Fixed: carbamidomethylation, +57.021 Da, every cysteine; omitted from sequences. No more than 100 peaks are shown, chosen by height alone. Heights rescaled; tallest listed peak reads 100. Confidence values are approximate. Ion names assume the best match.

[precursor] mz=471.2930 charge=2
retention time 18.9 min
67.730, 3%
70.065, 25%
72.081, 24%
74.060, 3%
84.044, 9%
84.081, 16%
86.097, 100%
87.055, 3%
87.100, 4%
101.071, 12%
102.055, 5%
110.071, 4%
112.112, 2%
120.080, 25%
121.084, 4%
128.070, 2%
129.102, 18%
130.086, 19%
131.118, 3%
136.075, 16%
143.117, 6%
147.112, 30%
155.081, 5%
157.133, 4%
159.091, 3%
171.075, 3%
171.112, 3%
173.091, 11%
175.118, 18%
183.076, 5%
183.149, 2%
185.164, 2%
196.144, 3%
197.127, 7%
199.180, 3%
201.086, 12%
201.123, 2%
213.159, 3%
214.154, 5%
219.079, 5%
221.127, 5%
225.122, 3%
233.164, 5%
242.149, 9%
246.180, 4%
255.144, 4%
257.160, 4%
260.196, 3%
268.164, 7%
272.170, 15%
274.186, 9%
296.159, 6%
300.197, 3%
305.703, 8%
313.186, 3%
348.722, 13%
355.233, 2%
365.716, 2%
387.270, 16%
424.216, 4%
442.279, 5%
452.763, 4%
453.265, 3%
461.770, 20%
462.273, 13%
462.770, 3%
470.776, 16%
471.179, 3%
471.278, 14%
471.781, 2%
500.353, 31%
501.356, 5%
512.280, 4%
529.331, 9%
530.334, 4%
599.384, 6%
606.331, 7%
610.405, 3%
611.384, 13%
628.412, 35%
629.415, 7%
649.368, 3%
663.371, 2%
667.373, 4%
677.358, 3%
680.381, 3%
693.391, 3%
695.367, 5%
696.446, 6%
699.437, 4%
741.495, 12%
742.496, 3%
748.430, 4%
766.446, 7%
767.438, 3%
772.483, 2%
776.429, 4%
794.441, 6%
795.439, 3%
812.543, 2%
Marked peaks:
y1+ 175.118
y2+ 274.186
y3+ 387.270
y4+ 500.353
y5+ 628.412
y6+ 741.495
b2+ 201.086
y2-NH3+ 257.160
y5-NH3+ 611.384
b2-H2O+ 183.076
b3-H2O+ 296.159
b4-H2O+ 424.216
a1+ 102.055
a2+ 173.091
internal-AIQ 313.186
internal-IQL 355.233
Imm-V 72.081
Imm-E-H2O 84.044
Imm-L/I 86.097
Imm-Q 101.071
Imm-L/I isotope 87.100
y4+ isotope 501.356
y5+ isotope 629.415
y6+ isotope 742.496
Proposed sequence: EAIQLIVR (99%)
Formula: C42H76N12O12 | Precursor error: +0.9 ppm | Explained intensity: 42% | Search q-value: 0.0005 | Measured neutral mass: 940.571 Da | Order taken from the database: E1-A2

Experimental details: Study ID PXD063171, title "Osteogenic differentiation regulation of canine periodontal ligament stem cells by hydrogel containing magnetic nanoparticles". Sample origin: Canis lupus lupus. Recorded for this sample: material: periodontal ligament stem cells. Digestion was done with trypsin. What were the spectra measured on? Q Exactive.